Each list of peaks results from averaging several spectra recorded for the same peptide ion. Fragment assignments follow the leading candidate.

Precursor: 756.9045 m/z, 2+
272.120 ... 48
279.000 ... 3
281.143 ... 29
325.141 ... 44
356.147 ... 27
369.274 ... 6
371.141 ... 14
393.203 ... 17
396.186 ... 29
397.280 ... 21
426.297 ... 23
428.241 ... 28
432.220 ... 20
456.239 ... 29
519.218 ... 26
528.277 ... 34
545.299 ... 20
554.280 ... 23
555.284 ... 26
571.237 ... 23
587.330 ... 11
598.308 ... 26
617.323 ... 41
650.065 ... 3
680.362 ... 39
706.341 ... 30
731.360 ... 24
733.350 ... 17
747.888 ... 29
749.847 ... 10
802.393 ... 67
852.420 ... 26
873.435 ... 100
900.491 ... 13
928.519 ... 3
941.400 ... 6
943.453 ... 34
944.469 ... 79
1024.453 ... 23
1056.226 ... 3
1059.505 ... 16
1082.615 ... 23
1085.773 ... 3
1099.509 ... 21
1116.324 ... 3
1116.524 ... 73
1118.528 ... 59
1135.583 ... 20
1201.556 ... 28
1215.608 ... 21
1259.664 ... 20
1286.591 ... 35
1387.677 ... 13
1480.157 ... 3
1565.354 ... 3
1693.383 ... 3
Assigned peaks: 432.220 -> y4, 545.299 -> y5, 731.360 -> y7, 802.393 -> y8, 873.435 -> y9, 944.469 -> y10, 1059.505 -> y11, 1116.524 -> y12, 1215.608 -> y13, 1286.591 -> y14, 397.280 -> b4, 528.277 -> y5-NH3, 598.308 -> y6-H2O, 393.203 -> y8-NH3 2+, 1099.509 -> y12-NH3, 747.888 -> precursor-H2O 2+, 272.120 -> internal VGN[Deamidated]
Best hit: LIAVGN[Deamidated]AAADAIGEAR
Chance of being right: 99%
Not ruled out: none
Calculated monoisotopic mass: 1511.7944 Da
Matched intensity: 46%
Bonds covered: 10 of 15

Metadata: Species: Zea mays. Method used for fragmentation: CID.